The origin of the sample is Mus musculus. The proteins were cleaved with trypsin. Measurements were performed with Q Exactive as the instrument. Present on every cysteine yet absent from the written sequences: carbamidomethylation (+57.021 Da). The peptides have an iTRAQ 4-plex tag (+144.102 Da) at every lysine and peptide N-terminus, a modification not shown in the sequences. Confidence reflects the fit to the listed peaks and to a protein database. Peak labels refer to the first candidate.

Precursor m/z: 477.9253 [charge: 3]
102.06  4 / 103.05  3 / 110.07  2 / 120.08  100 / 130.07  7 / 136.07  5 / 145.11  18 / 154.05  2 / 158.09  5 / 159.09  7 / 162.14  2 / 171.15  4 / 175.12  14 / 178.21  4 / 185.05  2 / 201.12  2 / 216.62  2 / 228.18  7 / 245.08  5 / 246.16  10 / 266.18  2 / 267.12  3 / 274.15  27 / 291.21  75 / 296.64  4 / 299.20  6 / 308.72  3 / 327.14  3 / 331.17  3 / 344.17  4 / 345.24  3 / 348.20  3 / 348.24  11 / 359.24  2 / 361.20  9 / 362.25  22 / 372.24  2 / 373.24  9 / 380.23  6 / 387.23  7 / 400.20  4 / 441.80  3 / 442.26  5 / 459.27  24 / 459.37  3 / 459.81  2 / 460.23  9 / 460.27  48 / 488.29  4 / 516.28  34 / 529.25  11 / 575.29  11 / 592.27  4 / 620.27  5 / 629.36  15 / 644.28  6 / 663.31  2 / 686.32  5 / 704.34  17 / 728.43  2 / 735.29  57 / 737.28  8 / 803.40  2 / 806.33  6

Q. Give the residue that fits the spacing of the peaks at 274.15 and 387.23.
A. It works out to 113.08, which fits leucine or isoleucine (L/I) (residue mass 113.08).

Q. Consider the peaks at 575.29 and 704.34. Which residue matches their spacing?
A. Subtraction gives 129.05, which matches the residue mass of glutamate (E) (129.04).

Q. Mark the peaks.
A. 175.12: y1+; 361.20: y2+; 460.27: y3+; 575.29: y4+; 704.34: y5+; 803.40: y6+; 274.15: b1+; 387.23: b2+; 516.28: b3+; 629.36: b4+; 728.43: b5+; 158.09: y1-NH3+; 344.17: y2-NH3+; 686.32: y5-H2O+; 246.16: a1+; 359.24: a2+; 488.29: a3+; 102.06: imm E; 159.09: imm W; 145.11: whole tag

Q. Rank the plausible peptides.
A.
  ELELVEDVWR (0.99)